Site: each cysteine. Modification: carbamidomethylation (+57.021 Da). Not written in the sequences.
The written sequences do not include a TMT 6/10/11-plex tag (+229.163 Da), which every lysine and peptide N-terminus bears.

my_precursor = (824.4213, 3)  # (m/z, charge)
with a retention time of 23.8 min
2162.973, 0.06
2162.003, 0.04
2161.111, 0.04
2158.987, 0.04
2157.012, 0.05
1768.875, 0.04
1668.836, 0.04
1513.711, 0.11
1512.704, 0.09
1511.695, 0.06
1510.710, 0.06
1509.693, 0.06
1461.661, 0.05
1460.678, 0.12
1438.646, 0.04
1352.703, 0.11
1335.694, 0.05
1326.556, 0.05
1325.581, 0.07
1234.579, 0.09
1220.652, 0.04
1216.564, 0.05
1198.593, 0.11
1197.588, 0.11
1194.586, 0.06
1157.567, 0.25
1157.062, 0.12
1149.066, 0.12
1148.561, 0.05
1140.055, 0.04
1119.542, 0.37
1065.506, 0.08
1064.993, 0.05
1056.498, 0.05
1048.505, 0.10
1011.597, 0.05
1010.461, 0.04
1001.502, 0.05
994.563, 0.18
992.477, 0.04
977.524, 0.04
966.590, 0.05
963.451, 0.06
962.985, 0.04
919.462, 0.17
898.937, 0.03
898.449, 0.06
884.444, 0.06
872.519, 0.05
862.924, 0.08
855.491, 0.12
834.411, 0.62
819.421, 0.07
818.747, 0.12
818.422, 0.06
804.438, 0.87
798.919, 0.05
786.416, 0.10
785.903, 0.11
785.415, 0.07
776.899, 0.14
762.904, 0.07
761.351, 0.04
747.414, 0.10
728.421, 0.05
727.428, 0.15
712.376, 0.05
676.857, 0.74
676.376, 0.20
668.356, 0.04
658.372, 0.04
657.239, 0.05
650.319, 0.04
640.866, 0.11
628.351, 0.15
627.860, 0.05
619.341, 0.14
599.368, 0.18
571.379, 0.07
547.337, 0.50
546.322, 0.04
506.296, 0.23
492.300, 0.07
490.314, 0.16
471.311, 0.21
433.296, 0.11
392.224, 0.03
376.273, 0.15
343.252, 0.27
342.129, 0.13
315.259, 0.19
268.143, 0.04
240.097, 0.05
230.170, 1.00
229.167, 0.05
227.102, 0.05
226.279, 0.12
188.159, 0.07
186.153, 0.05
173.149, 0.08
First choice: LQQQQRPEDAEDGAEGGGK
Confidence: 99%
Molecular formula: C96[13C]8H169N29[15N]2O38; Matched intensity: 69%; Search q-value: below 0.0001; Neutral mass: 2470.242 Da; Order not fixed by the main ion series: P7-E8
Interpreted peaks: y1 376.273, y2 433.296, y3 490.314, y4 547.337, y5 676.376, y6 747.414, y7 804.438, y8 919.462, y9 1048.505, y10 1119.542, y11 1234.579, y13 1460.678, y18^2+ 1064.993, b1 343.252, b2 471.311, b3 599.368, b4 727.428, b5 855.491, b6 1011.597, b6^2+ 506.296, b8^2+ 619.341, b9 1352.703, b9^2+ 676.857, b10^2+ 712.376, b11^2+ 776.899, b12^2+ 834.411, b13^2+ 862.924, b14^2+ 898.449, y5-H2O 658.372, y7-H2O 786.416, y11-H2O 1216.564, y17-NH3^2+ 992.477, y18-NH3^2+ 1056.498, b6-NH3 994.563, b8-NH3 1220.652, b9-NH3 1335.694, b9-NH3^2+ 668.356, a1 315.259, a3 571.379, parent-H2O^3+ 818.422, parent-NH3^3+ 818.747, internal PE 227.102, internal PED 342.129, intact tag 230.170

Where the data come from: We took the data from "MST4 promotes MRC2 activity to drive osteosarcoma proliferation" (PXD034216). Species of origin: Homo sapiens. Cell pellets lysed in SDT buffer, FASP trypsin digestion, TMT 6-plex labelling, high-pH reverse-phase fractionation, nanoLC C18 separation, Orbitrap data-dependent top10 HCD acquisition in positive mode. Recorded for this sample: strain: SaOS-2; material: osteosarcoma cells; tmt mix: MST4 overexpression and empty vector control, three replicates each. Digestion was done with trypsin. The spectra come from Orbitrap Fusion, and fragmentation was by HCD.